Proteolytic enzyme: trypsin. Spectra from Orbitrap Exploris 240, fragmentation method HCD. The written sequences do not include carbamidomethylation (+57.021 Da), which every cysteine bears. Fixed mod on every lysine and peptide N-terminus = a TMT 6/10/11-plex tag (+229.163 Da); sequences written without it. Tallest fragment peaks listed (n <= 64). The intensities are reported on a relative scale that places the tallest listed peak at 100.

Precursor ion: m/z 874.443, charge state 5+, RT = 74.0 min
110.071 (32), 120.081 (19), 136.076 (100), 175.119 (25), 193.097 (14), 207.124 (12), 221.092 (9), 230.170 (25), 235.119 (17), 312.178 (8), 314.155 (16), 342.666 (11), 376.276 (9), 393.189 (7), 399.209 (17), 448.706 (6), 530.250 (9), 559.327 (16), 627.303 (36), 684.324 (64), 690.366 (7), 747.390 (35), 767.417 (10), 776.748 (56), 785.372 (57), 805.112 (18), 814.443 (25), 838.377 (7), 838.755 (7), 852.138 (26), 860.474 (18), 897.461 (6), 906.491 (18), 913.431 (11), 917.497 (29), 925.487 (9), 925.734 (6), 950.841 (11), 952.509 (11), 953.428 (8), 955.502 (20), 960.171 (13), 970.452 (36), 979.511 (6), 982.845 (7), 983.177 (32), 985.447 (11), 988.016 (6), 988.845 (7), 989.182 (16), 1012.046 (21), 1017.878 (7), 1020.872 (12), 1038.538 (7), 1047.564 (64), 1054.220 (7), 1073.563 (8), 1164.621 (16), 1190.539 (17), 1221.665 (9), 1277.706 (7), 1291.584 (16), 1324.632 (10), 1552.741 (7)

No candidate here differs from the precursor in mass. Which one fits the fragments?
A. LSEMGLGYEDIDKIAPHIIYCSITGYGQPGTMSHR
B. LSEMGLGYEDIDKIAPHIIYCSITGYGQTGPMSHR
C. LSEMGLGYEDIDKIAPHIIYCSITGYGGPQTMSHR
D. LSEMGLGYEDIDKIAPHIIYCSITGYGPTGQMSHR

The peptide is LSEMGLGYEDIDKIAPHIIYCSITGYGQTGPMSHR (B).

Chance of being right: 0.99
Identified fragments: 110.071 is Imm-H; 136.076 is Imm-Y; 175.119 is y1; 193.097 is int(GY-CO); 207.124 is int(PH-CO); 221.092 is int(GY); 230.170 is cleaved tag; 235.119 is int(PH); 312.178 is y2; 314.155 is y5++; 342.666 is y6++; 393.189 is y7++; 399.209 is y3; 448.706 is y8-NH3++; 530.250 is y4; 559.327 is b3; 627.303 is y5; 684.324 is y6; 690.366 is b4; 747.390 is b5; 776.748 is b17+++; 785.372 is y7; 814.443 is b18+++; 852.138 is b19+++; 860.474 is b6; 906.491 is b20+++; 913.431 is y8; 917.497 is b7; 953.428 is y9-NH3; 955.502 is b13++; 970.452 is y9; 988.845 is b22+++; 989.182 is b22+++ 13C; 1012.046 is b14++; 1047.564 is b15++; 1164.621 is b17++; 1190.539 is y11; 1277.706 is b19++; 1291.584 is y12; 1324.632 is b10; 1552.741 is b12